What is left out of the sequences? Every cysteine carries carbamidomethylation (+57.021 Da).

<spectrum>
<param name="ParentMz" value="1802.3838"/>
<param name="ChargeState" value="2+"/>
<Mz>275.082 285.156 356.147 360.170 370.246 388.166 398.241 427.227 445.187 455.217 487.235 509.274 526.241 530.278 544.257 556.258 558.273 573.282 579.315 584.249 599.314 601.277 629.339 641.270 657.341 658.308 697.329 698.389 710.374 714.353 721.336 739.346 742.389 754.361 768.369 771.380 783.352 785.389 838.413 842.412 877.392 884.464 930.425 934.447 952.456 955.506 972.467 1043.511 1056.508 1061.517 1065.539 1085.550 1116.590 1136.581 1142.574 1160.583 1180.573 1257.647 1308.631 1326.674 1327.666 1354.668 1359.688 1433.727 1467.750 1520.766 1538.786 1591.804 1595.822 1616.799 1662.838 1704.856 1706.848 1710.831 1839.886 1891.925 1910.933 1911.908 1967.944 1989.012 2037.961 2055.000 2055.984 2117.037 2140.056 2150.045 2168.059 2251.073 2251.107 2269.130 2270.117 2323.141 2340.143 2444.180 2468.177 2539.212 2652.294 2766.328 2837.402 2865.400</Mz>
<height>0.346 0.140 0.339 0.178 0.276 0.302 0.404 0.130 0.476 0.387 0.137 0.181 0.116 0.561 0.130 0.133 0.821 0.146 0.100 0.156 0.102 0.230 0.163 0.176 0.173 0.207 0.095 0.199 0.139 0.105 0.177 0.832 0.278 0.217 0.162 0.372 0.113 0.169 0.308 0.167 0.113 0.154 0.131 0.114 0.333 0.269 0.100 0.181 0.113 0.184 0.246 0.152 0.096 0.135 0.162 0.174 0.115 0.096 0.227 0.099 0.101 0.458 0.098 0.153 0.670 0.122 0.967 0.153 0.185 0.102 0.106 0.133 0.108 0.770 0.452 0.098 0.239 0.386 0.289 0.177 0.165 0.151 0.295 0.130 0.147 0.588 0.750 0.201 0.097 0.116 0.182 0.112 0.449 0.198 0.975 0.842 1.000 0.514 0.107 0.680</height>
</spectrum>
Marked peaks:
275.082 internal CGG
285.156 internal GGLG
356.147 internal PEE
388.166 internal CGGL
398.241 internal ALNV
455.217 internal PEEV
487.235 internal LNVC
579.315 y6
739.346 y7
838.413 y8
877.392 b8
930.425 b9-H2O
952.456 y9
1043.511 b10-H2O
1061.517 b10
1065.539 y10
1136.581 y11
1142.574 b11-H2O
1160.583 b11
1326.674 b27^2
1354.668 b13
1467.750 b14
1520.766 b15-H2O
1538.786 b15
1595.822 b16
1710.831 b17
1839.886 b18
1910.933 b19
1967.944 b20
2055.000 b21
2140.056 a22
2150.045 b22-H2O
2168.059 b22
2251.073 b23-H2O
2269.130 b23
2270.117 b23 13C
2340.143 b24
2444.180 y25
2468.177 b25
2539.212 b26
2652.294 b27
2766.328 b28
2865.400 b29
First choice: YSTPEEVAALVGHLAGDEAGSITAQALNVCGGLGIY - confident
Modifications: only the fixed ones | Calculated mass: 3602.7563 Da | Backbone bonds with an ion: 21 of 35 | Protein: Ketoacyl reductase (actIII1, A0ABY3YSU2) | Species: Streptomyces rimosus

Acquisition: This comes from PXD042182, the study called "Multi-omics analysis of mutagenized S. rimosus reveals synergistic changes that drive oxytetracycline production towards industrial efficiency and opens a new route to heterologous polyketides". The sample comes from Streptomyces rimosus subsp. rimosus. Conditions of this sample: material: cells. The protease here was trypsin. Measurements were performed with Q Exactive HF as the instrument. Processing: isotope clusters collapsed and converted to charge 1; other peaks left as measured.